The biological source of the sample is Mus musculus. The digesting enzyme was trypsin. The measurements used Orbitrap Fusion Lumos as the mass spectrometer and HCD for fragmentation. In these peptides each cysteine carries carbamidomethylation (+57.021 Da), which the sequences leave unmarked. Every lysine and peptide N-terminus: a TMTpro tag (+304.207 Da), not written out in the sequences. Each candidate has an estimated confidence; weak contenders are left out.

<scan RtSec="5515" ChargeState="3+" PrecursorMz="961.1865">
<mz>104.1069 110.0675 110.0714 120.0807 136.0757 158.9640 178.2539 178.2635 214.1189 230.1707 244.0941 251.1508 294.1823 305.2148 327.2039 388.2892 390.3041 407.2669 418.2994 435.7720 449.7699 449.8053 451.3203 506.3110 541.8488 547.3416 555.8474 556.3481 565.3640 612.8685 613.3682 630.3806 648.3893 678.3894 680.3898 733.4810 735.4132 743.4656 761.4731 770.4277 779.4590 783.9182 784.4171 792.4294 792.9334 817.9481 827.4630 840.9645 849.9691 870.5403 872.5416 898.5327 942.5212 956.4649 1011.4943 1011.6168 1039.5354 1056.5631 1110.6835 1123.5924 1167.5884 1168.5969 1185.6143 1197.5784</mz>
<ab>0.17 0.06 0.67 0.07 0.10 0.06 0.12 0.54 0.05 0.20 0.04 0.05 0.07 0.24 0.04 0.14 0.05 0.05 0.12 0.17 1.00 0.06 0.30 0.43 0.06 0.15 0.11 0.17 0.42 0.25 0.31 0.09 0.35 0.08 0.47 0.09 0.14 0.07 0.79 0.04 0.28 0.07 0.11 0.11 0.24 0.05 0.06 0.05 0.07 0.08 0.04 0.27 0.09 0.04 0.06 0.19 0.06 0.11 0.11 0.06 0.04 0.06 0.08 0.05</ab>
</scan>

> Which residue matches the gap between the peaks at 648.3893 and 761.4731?
A gap of 113.0838 fits leucine or isoleucine (L/I), residue mass 113.0841.

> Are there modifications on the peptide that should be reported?
Modifications to report: none.

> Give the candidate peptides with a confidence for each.
LETLHLVNMNNIENYVDNK (high)

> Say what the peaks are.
{"y1": 451.3203, "y2": 565.3640, "y3": 680.3898, "y4": 779.4590, "y5": 942.5212, "y6": 1056.5631, "y7": 1185.6143, "b1": 418.2994, "b2": 547.3416, "b3": 648.3893, "b4": 761.4731, "b5": 898.5327, "b5^2": 449.7699, "b6": 1011.6168, "b6^2": 506.3110, "b7": 1110.6835, "b7^2": 555.8474, "b8^2": 612.8685, "b9^2": 678.3894, "b10^2": 735.4132, "b11^2": 792.4294, "y6-17": 1039.5354, "y7-18": 1167.5884, "b3-18": 630.3806, "b4-18": 743.4656, "b11-17^2": 783.9182, "a1": 390.3041, "a4": 733.4810, "a5": 870.5403, "VN internal": 214.1189, "EN internal": 244.0941, "LH internal": 251.1508, "LVN internal": 327.2039, "Imm-H": 110.0714, "Imm-Y": 136.0757, "whole tag": 305.2148, "b8^2 iso1": 613.3682, "b11-17^2 iso1": 784.4171, "y7-18 iso1": 1168.5969}